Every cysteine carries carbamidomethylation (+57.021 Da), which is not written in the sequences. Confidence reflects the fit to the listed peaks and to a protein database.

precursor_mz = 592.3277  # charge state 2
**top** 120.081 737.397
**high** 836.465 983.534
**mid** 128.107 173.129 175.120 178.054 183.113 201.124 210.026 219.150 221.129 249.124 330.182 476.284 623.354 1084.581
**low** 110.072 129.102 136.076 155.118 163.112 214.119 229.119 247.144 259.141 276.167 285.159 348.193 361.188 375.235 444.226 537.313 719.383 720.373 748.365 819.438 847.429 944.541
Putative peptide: VTFVNFTVTR [confident, 99%]
Modifications: none | Molecular formula: C55H86N14O15 | Theoretical neutral mass: 1182.6397 Da | Precursor error: +1.0 ppm | Backbone bonds with an ion: 9 of 9 | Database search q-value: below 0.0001 | Protein match: Cytoplasmic dynein 1 heavy chain 1 (DYNC1H1, Q14204) | Organism: Homo sapiens | Observed mass: 1182.641 Da | Residues the ladder does not order: none
Fragment ions: {"120.081": "F immonium", "173.129": "a2", "175.120": "y1", "183.113": "b2-H2O", "201.124": "b2", "214.119": "internal VN", "219.150": "internal FV-CO", "221.129": "internal TF-CO", "247.144": "internal FV", "249.124": "internal TF", "259.141": "y2-NH3", "276.167": "y2", "330.182": "b3-H2O", "348.193": "b3", "361.188": "internal FVN", "375.235": "y3", "476.284": "y4", "623.354": "y5", "719.383": "y6-H2O", "720.373": "y6-NH3", "737.397": "y6", "819.438": "y7-NH3", "836.465": "y7", "983.534": "y8", "1084.581": "y9"}

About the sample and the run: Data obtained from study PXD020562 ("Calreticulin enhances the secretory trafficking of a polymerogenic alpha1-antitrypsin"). The sample derives from Homo sapiens. Sample details: strain: Huh7.5; material: hepatoma cells; treatment: transfected with eYFP-ATZ; extract: GFP-Trap pull-down of eYFP-ATZ. Digestion protease: trypsin. MS/MS fragmentation: HCD.